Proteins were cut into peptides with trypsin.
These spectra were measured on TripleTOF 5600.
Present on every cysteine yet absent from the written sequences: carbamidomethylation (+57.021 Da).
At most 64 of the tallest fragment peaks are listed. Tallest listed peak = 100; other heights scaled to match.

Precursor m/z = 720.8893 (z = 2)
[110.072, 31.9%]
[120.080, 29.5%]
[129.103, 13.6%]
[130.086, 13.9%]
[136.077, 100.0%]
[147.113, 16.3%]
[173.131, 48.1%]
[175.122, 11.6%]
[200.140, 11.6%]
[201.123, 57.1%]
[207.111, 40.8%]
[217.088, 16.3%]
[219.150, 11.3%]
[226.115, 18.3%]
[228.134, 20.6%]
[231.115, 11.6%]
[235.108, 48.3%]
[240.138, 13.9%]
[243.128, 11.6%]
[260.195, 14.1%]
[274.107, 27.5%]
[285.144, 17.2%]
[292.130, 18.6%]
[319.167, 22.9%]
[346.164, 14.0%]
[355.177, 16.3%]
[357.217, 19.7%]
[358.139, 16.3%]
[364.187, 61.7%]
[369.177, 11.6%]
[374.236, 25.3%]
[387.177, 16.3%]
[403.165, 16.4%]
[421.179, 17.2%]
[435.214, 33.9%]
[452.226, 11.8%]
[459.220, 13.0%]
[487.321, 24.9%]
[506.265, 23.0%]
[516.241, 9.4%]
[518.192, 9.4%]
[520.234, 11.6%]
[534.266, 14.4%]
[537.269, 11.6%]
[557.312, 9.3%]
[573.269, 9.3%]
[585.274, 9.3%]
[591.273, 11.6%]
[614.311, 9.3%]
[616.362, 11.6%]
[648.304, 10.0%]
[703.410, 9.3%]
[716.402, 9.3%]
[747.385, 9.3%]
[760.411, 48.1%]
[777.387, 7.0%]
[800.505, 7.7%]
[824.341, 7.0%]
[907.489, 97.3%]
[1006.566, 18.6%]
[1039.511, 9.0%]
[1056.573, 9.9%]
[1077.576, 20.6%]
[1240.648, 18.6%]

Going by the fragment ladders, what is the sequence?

At charge 2+, a precursor m/z of 720.8893 gives a neutral mass of 1439.764 Da.

y ions, from the C-terminus, starting at water plus a proton (19.018):
y1 147.113: +128.095 = K
y2 260.195: +113.082 = L/I
y3 374.236: +114.041 = N
y4 487.321: +113.085 = L/I
y5 616.362: +129.041 = E
y6 703.410: +87.048 = S
y8 907.489: +204.079 = a gap, perhaps F + G
y9 1006.566: +99.077 = V
y11 1240.648: +234.082 = a gap, perhaps A + Y, or F + S, or M(+15.99) + S
From the last y ion to the whole peptide (MH+): 200.12 = a gap, perhaps L/I + S, or T + V

b-ion series, N-terminus onward, starting at 1.007 (a proton):
b2 201.123: +200.116 = a gap, perhaps L/I + S, or T + V
b3 364.187: +163.064 = Y
b4 435.214: +71.027 = A

From these steps alone: <200.116>YAV<204.079>SELNLK. Leu and Ile weigh the same, so both are written L.

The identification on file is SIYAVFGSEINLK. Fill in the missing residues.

Gap 200.116 -> SI (200.116)
Gap 204.079 -> FG (204.090)
The whole peptide comes to 1439.766 Da, against 1439.764 measured.

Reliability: 99%
Marked peaks: 147.113 -> y(1); 260.195 -> y(2); 374.236 -> y(3); 487.321 -> y(4); 616.362 -> y(5); 703.410 -> y(6); 760.411 -> y(7); 907.489 -> y(8); 1006.566 -> y(9); 1077.576 -> y(10); 1240.648 -> y(11); 201.123 -> b(2); 364.187 -> b(3); 435.214 -> b(4); 129.103 -> y(1)-H2O; 130.086 -> y(1)-NH3; 357.217 -> y(3)-NH3; 173.131 -> a(2); 200.140 -> int IN-CO; 207.111 -> int YA-CO; 228.134 -> int IN; 235.108 -> int YA; 292.130 -> int FGS; 120.080 -> imm. F; 136.077 -> imm. Y